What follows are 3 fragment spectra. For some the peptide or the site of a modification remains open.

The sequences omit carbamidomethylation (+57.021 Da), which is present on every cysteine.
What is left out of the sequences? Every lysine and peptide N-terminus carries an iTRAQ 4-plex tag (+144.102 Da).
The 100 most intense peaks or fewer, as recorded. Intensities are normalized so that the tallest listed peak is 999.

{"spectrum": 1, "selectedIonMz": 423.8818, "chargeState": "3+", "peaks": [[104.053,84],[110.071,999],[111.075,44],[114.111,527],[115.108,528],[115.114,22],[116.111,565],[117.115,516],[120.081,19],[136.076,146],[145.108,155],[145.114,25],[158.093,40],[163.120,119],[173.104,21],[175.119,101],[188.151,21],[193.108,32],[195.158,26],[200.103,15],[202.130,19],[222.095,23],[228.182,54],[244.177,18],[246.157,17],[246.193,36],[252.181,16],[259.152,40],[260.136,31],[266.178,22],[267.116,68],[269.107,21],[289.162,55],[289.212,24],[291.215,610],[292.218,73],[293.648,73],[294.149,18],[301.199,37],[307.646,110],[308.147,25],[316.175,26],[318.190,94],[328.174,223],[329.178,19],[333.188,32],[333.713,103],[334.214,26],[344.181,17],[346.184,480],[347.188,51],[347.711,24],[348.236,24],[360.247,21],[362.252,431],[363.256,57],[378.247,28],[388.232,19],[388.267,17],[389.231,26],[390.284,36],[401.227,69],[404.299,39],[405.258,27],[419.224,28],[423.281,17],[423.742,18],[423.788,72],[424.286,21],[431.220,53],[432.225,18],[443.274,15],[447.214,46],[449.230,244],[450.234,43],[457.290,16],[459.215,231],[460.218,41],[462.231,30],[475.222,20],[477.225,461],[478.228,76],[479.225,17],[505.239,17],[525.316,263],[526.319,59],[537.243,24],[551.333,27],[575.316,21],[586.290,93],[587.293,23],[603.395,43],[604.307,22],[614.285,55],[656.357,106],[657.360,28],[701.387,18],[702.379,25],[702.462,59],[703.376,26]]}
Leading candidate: GGSMHMYAK
Probability: 99%
Calculated monoisotopic mass: 1268.6249 Da
Matched peaks:
- 104.053: imm(M)
- 110.071: imm(H)
- 111.075: imm(H) 13C
- 114.111: tag reporter
- 115.108: tag reporter
- 115.114: tag reporter
- 116.111: tag reporter
- 117.115: tag reporter
- 136.076: imm(Y)
- 145.108: whole tag
- 202.130: b1
- 259.152: b2
- 269.107: internal-MH
- 291.215: y1
- 292.218: y1 13C
- 307.646: b5++
- 308.147: b5++ 13C
- 318.190: a3
- 328.174: b3-H2O
- 329.178: b3-H2O 13C
- 346.184: b3
- 347.188: b3 13C
- 362.252: y2
- 363.256: y2 13C
- 449.230: a4
- 450.234: a4 13C
- 459.215: b4-H2O
- 460.218: b4-H2O 13C
- 477.225: b4
- 478.228: b4 13C
- 525.316: y3
- 526.319: y3 13C
- 586.290: a5
- 587.293: a5 13C
- 614.285: b5
- 656.357: y4
- 657.360: y4 13C

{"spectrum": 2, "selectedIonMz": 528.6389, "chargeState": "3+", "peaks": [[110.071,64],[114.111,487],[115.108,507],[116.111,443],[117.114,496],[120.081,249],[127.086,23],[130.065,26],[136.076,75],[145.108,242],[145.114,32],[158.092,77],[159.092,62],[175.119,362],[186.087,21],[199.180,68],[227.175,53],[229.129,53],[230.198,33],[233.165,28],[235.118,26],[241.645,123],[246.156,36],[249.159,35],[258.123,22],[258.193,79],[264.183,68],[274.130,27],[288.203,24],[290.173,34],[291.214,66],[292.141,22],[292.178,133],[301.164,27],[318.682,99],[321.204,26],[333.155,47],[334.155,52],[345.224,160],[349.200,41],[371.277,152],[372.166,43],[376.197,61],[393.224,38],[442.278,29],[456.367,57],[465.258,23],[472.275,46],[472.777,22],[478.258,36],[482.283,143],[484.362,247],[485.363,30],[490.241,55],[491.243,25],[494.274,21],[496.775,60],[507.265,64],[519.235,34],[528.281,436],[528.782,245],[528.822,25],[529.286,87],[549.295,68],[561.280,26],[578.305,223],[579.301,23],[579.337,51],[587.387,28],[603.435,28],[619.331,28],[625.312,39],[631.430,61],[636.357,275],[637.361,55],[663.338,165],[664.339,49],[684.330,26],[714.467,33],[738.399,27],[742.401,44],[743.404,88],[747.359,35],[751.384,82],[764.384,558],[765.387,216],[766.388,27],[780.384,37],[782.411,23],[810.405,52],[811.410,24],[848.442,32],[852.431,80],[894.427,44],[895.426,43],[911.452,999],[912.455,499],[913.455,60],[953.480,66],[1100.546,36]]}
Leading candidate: ILLFTTDGPHGLR
Probability: 99%
Calculated monoisotopic mass: 1582.8953 Da
Matched peaks:
- 110.071: imm(H)
- 114.111: tag reporter
- 115.108: tag reporter
- 116.111: tag reporter
- 117.114: tag reporter
- 120.081: imm(F)
- 145.108: whole tag
- 158.092: y1-NH3
- 175.119: y1
- 230.198: a1
- 241.645: y4++
- 258.193: b1
- 288.203: y2
- 290.173: y5++
- 292.141: internal-GPH
- 318.682: y6++
- 345.224: y3
- 371.277: b2
- 376.197: y7++
- 456.367: a3
- 465.258: y4-NH3
- 482.283: y4
- 484.362: b3
- 485.363: b3 13C
- 579.337: y5
- 603.435: a4
- 619.331: y6-NH3
- 631.430: b4
- 636.357: y6
- 637.361: y6 13C
- 714.467: b5-H2O
- 751.384: y7
- 852.431: y8
- 953.480: y9
- 1100.546: y10

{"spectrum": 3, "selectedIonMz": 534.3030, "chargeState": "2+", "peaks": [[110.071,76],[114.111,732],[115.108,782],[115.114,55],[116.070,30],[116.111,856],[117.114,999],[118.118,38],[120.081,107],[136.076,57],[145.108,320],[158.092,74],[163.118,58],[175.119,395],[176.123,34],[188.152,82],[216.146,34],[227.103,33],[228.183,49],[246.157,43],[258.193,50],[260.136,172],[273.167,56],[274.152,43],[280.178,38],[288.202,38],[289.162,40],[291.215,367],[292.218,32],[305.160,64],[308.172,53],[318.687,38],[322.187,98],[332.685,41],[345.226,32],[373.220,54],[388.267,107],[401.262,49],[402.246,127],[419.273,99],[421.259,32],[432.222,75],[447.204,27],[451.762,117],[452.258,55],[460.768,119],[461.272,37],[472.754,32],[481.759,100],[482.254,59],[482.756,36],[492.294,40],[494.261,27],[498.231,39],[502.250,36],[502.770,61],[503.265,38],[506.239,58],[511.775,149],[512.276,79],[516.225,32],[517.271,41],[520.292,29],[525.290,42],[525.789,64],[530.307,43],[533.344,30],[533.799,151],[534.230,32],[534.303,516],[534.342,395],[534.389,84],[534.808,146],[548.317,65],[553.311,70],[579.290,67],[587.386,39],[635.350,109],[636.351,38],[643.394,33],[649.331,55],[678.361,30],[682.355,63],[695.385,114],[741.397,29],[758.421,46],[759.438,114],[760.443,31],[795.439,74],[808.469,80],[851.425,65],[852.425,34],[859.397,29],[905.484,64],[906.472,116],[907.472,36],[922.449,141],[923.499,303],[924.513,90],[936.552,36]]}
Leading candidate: DLAAFDK
Probability: 40%
Other contenders: DIAAFDK, 40%
Mass alone cannot separate the I and L versions.
Matched peaks, taking the likeliest candidate:
- 114.111: tag reporter
- 115.108: tag reporter
- 115.114: tag reporter
- 116.111: tag reporter
- 117.114: tag reporter
- 118.118: tag reporter 13C
- 120.081: imm(F)
- 145.108: whole tag
- 260.136: b1
- 291.215: y1
- 292.218: y1 13C
- 345.226: a2
- 373.220: b2
- 525.789: p-NH3++
- 534.303: p++
- 534.808: p++ 13C
- 553.311: y3
- 678.361: y5-NH3
- 695.385: y5
- 808.469: y6

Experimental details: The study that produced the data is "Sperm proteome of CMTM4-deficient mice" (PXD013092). The biological material was derived from Mus musculus. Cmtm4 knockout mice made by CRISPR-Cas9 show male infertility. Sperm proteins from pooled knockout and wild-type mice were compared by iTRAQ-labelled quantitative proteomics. Experimental condition: material: sperm; itraq mix: Cmtm4 knockout and wild type. Digest: trypsin. Mass spectrometer used: Q Exactive.